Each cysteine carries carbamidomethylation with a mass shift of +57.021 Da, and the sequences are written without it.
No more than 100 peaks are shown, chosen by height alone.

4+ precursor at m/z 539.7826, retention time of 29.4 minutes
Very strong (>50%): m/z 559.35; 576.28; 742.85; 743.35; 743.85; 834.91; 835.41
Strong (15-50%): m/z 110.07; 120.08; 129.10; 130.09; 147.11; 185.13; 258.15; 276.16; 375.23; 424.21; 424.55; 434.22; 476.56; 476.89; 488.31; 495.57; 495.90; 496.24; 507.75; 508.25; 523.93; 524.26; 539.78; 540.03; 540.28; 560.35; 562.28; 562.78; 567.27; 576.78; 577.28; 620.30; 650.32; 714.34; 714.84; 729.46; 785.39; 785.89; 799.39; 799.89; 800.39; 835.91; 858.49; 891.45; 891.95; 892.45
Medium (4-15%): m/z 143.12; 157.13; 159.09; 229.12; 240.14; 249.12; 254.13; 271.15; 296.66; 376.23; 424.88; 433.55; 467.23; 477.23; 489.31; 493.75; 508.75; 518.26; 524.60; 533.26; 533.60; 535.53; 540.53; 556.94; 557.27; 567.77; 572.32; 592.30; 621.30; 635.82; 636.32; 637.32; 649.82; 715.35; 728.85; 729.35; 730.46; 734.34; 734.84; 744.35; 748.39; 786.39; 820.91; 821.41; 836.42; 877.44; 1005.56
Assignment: NRYWKEHHFEGIALVEK (0.99)
Modified residues: none
Chemical formula: C100H146N28O26
Share of listed intensity explained: 83%
Bonds covered: 15 of 16
Organism: Homo sapiens
Precursor neutral mass: 2155.101 Da
Matched peaks: y1 147.11; y2 276.16; y3 375.23; y4 488.31; y5 559.35; y7 729.46; y8 858.49; y9 1005.56; b2 271.15; b3 434.22; b4 620.30; b5 748.39; b6 877.44; b7^2 507.75; b8^2 576.28; b9^2 649.82; b9^3 433.55; b10^2 714.34; b10^3 476.56; b11^2 742.85; b11^3 495.57; b12^2 799.39; b12^3 533.26; b13^2 834.91; b13^3 556.94; b14^2 891.45; y1-H2O 129.10; y1-NH3 130.09; y2-H2O 258.15; b2-NH3 254.13; b8-H2O^2 567.27; b11-NH3^2 734.34; a4 592.30; p-NH3^4 535.53; p^4 539.78; internal-IA-CO 157.13; internal-IA 185.13; internal-VE 229.12; immonium H 110.07; immonium F 120.08; immonium W 159.09; y3 13C 376.23; b10^3 13C 476.89; b10^3 13C2 477.23; y4 13C 489.31; b11^3 13C 495.90; b11^3 13C2 496.24; b7^2 13C 508.25; b7^2 13C2 508.75; b12^3 13C 533.60; p^4 13C 540.03; p^4 13C2 540.28; p^4 13C3 540.53; y5 13C 560.35; b8-H2O^2 13C 567.77; b8^2 13C 576.78; b8^2 13C2 577.28; b4 13C 621.30; b9^2 13C 650.32; b10^2 13C 714.84; b10^2 13C2 715.35; y7 13C 730.46; b11-NH3^2 13C 734.84; b11^2 13C 743.35; b11^2 13C2 743.85; b11^2 13C3 744.35; b12^2 13C 799.89; b12^2 13C2 800.39; b13^2 13C 835.41; b13^2 13C2 835.91; b13^2 13C3 836.42; b14^2 13C 891.95; b14^2 13C2 892.45

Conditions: Source organism: Homo sapiens. Proteolytic enzyme: trypsin. Fragmentation | HCD.